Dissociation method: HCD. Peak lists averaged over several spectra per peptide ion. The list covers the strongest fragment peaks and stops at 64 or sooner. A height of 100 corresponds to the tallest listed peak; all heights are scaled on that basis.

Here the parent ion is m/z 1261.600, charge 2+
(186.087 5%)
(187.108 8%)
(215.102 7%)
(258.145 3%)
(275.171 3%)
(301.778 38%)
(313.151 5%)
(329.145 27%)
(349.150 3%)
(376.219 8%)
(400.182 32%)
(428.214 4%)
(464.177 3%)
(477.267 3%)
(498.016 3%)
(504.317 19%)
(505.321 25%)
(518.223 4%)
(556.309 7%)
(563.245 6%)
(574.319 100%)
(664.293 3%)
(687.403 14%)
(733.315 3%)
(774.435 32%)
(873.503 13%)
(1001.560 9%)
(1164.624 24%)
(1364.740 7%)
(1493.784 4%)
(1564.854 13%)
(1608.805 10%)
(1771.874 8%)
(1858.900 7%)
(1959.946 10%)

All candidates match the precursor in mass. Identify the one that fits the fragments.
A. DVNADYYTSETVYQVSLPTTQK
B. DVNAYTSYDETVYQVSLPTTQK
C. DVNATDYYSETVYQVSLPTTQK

It's B: DVNAYTSYDETVYQVSLPTTQK. Counting the matched b and y ions gives 14 for A, 20 for B and 14 for C.

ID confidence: near certain
Matched peaks: 275.171 y2; 376.219 y3; 477.267 y4; 574.319 y5; 687.403 y6; 774.435 y7; 873.503 y8; 1001.560 y9; 1164.624 y10; 1364.740 y12; 1493.784 y13; 1608.805 y14; 1771.874 y15; 1858.900 y16; 1959.946 y17; 215.102 b2; 329.145 b3; 400.182 b4; 563.245 b5; 664.293 b6; 258.145 y2-NH3; 556.309 y5-H2O; 733.315 b7-H2O; 187.108 a2; 186.087 internal NA; 349.150 internal NAY; 428.214 internal PTTQ